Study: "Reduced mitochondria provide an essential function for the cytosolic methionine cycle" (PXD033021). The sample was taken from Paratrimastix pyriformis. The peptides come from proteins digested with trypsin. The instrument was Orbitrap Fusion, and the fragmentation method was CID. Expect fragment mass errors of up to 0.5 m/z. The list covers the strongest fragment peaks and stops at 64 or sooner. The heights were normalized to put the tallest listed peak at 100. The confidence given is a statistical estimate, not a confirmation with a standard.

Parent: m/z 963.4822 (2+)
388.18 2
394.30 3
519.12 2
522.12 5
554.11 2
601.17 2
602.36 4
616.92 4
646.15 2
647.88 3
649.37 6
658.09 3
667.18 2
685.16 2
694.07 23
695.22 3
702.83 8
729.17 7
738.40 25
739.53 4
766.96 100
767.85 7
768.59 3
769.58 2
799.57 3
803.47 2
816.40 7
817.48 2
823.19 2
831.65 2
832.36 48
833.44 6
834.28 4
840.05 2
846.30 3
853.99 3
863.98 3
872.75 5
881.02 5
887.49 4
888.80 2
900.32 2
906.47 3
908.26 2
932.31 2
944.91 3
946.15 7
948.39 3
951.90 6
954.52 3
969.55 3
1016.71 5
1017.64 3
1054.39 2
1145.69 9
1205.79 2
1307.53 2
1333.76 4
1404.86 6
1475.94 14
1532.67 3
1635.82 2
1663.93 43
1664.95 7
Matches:
1. [TMT6plex]-C[Carbamidomethyl]IVTLAEESTAAGMPF (prob. 0.99)
Mods: a TMT 6/10/11-plex tag on the N-terminus and carbamidomethylation on C1 | Calculated monoisotopic mass: 1924.9477 Da | Cleavages seen: 11 of 15 | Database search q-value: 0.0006 | Taxon: Paratrimastix pyriformis | Neutral mass: 1924.950 Da
Identified fragments: 394.30: y3; 522.12: y5; 602.36: b3; 694.07: y7; 695.22: y7 isotope; 816.40: b5; 817.48: b5 isotope; 887.49: b6; 954.52: prec-H2O^2+; 1016.71: b7; 1017.64: b7 isotope; 1145.69: b8; 1333.76: b10; 1404.86: b11; 1475.94: b12; 1532.67: b13; 1663.93: b14; 1664.95: b14 isotope